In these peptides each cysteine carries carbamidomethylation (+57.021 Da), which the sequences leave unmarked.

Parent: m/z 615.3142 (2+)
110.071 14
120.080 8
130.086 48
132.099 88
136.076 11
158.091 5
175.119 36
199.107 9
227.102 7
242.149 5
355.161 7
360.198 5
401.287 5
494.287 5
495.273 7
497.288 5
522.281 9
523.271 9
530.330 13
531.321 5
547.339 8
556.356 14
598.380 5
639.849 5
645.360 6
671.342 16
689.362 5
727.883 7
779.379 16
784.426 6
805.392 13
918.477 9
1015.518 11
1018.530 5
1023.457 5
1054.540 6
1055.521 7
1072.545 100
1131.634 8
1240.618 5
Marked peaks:
175.119 → y1 +R
401.287 → y3 +LI
530.330 → y4 +E
645.360 → y5 +D
805.392 → y6 +C
918.477 → y7 +L
1015.518 → y8 +P
1072.545 → y9 +G
1055.521 → b9
158.091 → y1-NH3
1054.540 → y9-H2O
130.086 → a1
Top hit: [Dimethyl]-EGPLCDELIR
Match confidence: fairly confident
Mods: dimethylation on the N-terminus | Calculated monoisotopic mass: 1228.6122 Da | Precursor error: +1.4 ppm | Explained intensity: 47% | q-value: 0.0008 | Organism: Mus musculus

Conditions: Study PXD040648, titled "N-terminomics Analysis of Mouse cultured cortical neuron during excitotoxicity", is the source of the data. The sample originates from Mus musculus. The sample: strain: C57BL/6; material: primary cortical neurons (embryonic, 7 days in vitro); medium: neurobasal medium with B27; extract: N-terminal peptide enrichment (TAILS); fraction: fraction 1. enzyme=trypsin. Recorded with HCD fragmentation (instrument: LTQ Orbitrap).